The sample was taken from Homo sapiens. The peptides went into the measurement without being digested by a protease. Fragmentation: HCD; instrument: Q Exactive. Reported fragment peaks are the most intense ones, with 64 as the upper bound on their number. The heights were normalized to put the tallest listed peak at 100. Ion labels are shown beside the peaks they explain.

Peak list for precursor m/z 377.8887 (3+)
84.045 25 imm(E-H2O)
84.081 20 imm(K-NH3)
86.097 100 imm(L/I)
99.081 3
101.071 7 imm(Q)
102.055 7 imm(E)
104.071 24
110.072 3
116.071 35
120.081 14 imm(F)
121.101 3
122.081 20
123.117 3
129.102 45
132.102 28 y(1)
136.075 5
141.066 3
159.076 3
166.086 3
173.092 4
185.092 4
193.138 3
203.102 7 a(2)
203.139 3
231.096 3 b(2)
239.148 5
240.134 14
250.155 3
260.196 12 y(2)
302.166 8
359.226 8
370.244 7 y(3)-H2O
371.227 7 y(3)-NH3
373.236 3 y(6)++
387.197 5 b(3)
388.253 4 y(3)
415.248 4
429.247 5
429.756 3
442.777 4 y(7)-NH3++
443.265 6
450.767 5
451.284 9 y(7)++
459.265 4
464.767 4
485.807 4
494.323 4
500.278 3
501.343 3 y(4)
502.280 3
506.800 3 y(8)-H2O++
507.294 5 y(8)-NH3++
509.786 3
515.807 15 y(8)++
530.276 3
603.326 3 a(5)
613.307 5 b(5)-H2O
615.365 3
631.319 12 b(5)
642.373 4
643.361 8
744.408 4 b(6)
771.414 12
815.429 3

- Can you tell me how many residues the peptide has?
  Its length is 9 residues.

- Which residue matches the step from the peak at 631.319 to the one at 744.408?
  They sit 113.089 apart, and that matches leucine or isoleucine (L/I) (residue mass 113.084).

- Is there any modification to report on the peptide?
  Modifications to report: none.

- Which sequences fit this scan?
  #1 TERPFIQKL 0.99

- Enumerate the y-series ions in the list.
  y1, y2, y3, y4, y6, y7 and y8.

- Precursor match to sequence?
  Theoretical m/z 377.8889; mass error -0.5 ppm.

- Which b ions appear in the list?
  b2, b3, b5 and b6.